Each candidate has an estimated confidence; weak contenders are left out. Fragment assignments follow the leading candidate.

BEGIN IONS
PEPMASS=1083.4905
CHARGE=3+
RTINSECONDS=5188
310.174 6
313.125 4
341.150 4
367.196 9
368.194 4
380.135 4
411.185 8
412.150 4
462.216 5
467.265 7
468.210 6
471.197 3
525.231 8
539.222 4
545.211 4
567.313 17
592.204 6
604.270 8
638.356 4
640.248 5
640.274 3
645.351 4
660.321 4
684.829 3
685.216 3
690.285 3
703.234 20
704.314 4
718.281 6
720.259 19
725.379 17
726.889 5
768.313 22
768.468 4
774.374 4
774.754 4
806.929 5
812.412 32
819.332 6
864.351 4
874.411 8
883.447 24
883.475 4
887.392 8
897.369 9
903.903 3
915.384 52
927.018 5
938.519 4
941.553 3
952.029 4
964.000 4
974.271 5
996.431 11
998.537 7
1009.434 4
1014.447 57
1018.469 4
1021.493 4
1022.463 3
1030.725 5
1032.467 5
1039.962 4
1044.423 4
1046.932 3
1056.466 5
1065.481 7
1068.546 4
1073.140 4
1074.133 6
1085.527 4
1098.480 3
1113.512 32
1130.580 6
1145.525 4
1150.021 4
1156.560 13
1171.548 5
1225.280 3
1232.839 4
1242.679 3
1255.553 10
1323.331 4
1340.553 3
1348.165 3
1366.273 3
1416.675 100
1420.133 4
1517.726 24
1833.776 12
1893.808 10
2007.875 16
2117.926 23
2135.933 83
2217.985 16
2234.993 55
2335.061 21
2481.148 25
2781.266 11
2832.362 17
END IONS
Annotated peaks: 310.174 [y2], 367.196 [y3], 411.185 [b4], 468.210 [b5], 525.231 [b6], 567.313 [y5], 638.356 [y6], 640.248 [b7], 660.321 [y12 2+], 725.379 [y7], 768.313 [b8], 812.412 [y8], 883.447 [y9], 887.392 [a9], 897.369 [b9-H2O], 915.384 [b9], 996.431 [b10-H2O], 1014.447 [b10], 1039.962 [y19 2+], 1085.527 [a11], 1113.512 [b11], 1156.560 [y11], 1416.675 [y13], 1517.726 [y14], 1893.808 [y17], 2007.875 [y18], 2117.926 [y20-H2O], 2135.933 [y20], 2217.985 [y21-NH3], 2234.993 [y21], 2481.148 [y23], 2781.266 [y26]
Proposed peptides: {"(-17.03)-QLDAGGDQFVVGANM(+15.99)NDTPYC(+57.02)LASSATVGYK": 0.99}
Modifications: cyclisation to pyroglutamate on the N-terminus, oxidation on M15 and carbamidomethylation on C21 | Elemental formula: C139H210N36O50S2 | Precursor mass error: +1.8 ppm | Explained intensity: 66% | Bonds covered: 22 of 30 | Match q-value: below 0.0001 | From protein: Fish-egg lectin isoform X1 (fel, A0ABM3F1X3) | Location: 101-131 | Neutral mass: 3247.450 Da

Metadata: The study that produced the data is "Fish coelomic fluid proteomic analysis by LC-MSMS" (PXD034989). The peptides result from digestion with trypsin. Tandem mass spectra were obtained on timsTOF Pro.